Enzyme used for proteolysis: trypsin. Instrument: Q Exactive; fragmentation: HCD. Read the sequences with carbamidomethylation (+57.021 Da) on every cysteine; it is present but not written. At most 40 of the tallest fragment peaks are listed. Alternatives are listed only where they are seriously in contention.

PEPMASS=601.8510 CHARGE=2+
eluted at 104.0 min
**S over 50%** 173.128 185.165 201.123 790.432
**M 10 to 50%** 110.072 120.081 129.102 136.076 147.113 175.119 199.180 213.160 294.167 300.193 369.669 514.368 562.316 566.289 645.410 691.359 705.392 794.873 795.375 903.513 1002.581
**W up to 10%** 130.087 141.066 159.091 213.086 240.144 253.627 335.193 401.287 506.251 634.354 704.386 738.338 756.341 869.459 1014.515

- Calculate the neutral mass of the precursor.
  1201.687 Da, found by subtracting 1.00728 from the m/z and multiplying the difference by 2.

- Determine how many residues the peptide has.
  Length: 11 residues.

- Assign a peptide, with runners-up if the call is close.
  SIVIVENLTSK
Match confidence: near certain
Runners-up: none

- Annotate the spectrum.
  129.102 y1-H2O+, 130.087 y1-NH3+, 147.113 y1+, 173.128 a2+, 185.165 int IV-CO, 201.123 b2+, 213.160 int IV, 300.193 b3+, 335.193 y3+, 562.316 y5+, 691.359 y6+, 790.432 y7+, 903.513 y8+, 1002.581 y9+

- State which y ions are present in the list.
  y1, y3, y5, y6, y7, y8 and y9.

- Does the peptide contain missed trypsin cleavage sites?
  Missed cleavages: none.